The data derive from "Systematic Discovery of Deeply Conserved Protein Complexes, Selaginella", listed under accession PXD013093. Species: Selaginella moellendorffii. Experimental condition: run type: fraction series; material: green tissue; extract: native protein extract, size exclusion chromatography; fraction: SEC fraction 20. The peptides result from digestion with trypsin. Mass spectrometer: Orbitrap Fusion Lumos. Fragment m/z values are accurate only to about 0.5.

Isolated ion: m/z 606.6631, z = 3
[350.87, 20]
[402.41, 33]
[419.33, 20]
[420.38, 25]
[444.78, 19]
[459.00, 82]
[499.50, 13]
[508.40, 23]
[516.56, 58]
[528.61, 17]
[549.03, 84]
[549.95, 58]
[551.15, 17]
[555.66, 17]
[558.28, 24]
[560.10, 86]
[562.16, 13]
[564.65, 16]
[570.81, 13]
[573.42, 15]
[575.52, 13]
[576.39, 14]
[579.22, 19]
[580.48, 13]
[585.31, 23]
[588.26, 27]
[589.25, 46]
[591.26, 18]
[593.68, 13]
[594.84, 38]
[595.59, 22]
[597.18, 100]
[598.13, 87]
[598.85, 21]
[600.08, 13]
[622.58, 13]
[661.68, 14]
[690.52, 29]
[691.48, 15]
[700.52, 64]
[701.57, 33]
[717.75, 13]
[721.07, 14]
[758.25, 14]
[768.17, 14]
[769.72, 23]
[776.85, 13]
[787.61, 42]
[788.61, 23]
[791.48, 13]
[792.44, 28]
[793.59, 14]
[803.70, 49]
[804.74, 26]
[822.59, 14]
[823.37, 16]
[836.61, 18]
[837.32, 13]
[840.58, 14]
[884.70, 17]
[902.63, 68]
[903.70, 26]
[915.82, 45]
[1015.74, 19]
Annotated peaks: 700.52 = y6, 350.87 = y6++, 787.61 = y7, 902.63 = y8, 1015.74 = y9, 508.40 = y9++, 690.52 = b6, 803.70 = b7, 402.41 = b7++, 459.00 = b8++, 516.56 = b9++, 560.10 = b10++, 758.25 = b14++, 822.59 = b15++, 549.03 = b15+++, 691.48 = b6 M+1, 788.61 = y7 M+1, 804.74 = b7 M+1, 903.70 = y8 M+1
Peptide: KHPDVIIIDSPDAIER (99%)
Elemental formula: C80H132N22O26
Calculated mass: 1816.9683 Da
Mass error: -0.5 ppm
Backbone bonds with an ion: 7 of 15
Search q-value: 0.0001
Measured neutral mass: 1816.967 Da